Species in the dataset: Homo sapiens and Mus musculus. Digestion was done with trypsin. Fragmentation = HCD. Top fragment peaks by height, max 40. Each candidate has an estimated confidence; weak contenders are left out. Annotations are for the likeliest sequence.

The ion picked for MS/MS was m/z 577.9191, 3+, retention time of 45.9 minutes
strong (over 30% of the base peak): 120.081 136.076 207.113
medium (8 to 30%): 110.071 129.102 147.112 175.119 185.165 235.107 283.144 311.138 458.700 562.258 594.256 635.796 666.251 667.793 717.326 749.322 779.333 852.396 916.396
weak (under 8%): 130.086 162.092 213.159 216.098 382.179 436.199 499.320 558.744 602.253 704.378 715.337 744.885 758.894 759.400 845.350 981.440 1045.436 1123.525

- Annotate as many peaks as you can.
  y1 +R = 175.12; y3 +M[Oxidation]N = 436.20; y5 +DD = 666.25; y6 +L = 779.33; y7 +H = 916.40; y7++ = 458.70; y8 +E = 1045.44; y9++ +A = 558.74; y10++ +A = 594.26; y11++ +F = 667.79; y12++ +Y = 749.32; b2 +SF = 235.11; y5-CH4SO = 602.25; y6-CH4SO = 715.34; y7-CH4SO = 852.40; y8-CH4SO = 981.44; y10-CH4SO++ = 562.26; y11-CH4SO++ = 635.80; y12-CH4SO++ = 717.33; a2 = 207.11; int. FY-CO = 283.14; int. FY = 311.14; int. YFA = 382.18; imm H = 110.07; imm F = 120.08; imm Y = 136.08

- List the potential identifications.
  SFYFAAEHLDDM[Oxidation]NR
Posterior probability: 0.99
Next best: none close

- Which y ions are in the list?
  y1, y3, y5, y6, y7, y8, y9, y10, y11 and y12.